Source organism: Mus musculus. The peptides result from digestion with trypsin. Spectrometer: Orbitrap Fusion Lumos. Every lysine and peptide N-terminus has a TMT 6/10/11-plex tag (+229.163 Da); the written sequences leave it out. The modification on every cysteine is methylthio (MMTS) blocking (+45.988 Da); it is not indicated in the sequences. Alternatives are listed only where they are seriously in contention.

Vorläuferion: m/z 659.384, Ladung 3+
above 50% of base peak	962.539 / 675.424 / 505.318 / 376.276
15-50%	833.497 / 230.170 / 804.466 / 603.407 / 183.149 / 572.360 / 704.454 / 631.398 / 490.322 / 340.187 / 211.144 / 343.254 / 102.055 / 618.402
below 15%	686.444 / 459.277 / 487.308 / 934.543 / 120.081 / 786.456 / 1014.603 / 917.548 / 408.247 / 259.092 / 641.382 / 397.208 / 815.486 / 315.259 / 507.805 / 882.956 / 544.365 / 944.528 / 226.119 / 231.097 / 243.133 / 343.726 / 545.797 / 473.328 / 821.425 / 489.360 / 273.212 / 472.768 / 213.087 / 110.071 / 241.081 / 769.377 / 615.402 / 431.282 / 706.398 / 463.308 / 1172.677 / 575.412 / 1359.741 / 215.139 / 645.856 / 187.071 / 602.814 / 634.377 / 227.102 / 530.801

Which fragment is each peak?
ion	m/z
imm(E)	102.055
imm(F)	120.081
internal PL-CO	183.149
internal EG	187.071
internal PL	211.144
internal TE-H2O	213.087
internal LT	215.139
internal Q[+0.9840]P	227.102
cleaved tag	230.170
internal TE	231.097
internal EQ[+0.9840]-H2O	241.081
internal LE	243.133
internal EQ[+0.9840]	259.092
a1	315.259
internal Q[+0.9840]PL	340.187
b1	343.254
y1	376.276
internal PLEG	397.208
y6 2+	459.277
y2-H2O	487.308
b2	490.322
y2	505.318
y7 2+	507.805
a3	575.412
b3	603.407
y3	618.402
y4	675.424
b4-H2O	686.444
b4	704.454
y5-H2O	786.456
y5	804.466
b5-H2O	815.486
b5	833.497
y6	917.548
a6	934.543
b6-H2O	944.528
b6	962.539
y7	1014.603
b8	1172.677

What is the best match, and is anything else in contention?
IFLTEQ[+0.9840]PLEGLEK
How sure: 99%
Could also be: -

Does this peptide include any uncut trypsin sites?
No, none.